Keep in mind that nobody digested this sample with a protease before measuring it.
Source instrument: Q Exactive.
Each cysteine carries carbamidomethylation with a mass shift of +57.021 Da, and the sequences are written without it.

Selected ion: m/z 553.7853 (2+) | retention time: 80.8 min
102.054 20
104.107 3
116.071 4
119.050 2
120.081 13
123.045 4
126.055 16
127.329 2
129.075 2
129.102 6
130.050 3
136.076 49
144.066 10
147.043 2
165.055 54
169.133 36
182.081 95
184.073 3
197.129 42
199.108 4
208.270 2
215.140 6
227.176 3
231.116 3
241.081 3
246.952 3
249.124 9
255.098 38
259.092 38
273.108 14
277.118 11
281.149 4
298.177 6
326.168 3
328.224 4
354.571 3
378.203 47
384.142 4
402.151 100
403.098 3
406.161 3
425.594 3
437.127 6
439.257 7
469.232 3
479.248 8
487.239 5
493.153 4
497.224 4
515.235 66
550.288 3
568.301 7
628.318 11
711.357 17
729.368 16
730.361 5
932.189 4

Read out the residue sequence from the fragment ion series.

A neutral mass of 1105.556 Da follows from the precursor at m/z 553.7853 with charge 2+.

With water plus a proton (19.018) as the starting point, the y ladder from the C-terminus reads:
y1 182.081: +163.063 = Y
y2 281.149: +99.068 = V
y3 378.203: +97.054 = P
y4 479.248: +101.045 = T
Last y ion to whole peptide (MH+): 627.32 = residues left unassigned

b-ion series, N-terminus onward, starting at 1.007 (a proton):
b1 144.066: +143.059 = T with the terminal +42.01
b2 273.108: +129.042 = E
b3 402.151: +129.043 = E
b4 515.235: +113.084 = L/I
b5 628.318: +113.083 = L/I
b6 729.368: +101.050 = T
Remainder from the last b ion to MH+ minus water: 359.18 = residues left unassigned

[+42.0106]-TEELITPVY is the matched peptide, and its calculated mass is 1105.554 Da. Telling L from I takes more than these masses.

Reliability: 99%
Matched peaks: 402.151 (b3), 182.081 (y1), 515.235 (b4), 136.076 (immonium Y), 378.203 (y3), 197.129 (int PV), 255.098 (b2-H2O), 259.092 (int EE), 169.133 (int PV-CO), 102.054 (immonium E), 711.357 (b6-H2O), 729.368 (b6), 273.108 (b2), 628.318 (b5), 144.066 (b1), 479.248 (y4), 215.140 (int IT), 298.177 (int TPV), 487.239 (a4), 497.224 (b4-H2O), 328.224 (int LIT), 281.149 (y2), 116.071 (a1), 384.142 (b3-H2O), 199.108 (int TP), 241.081 (int EE-H2O), 227.176 (int LI)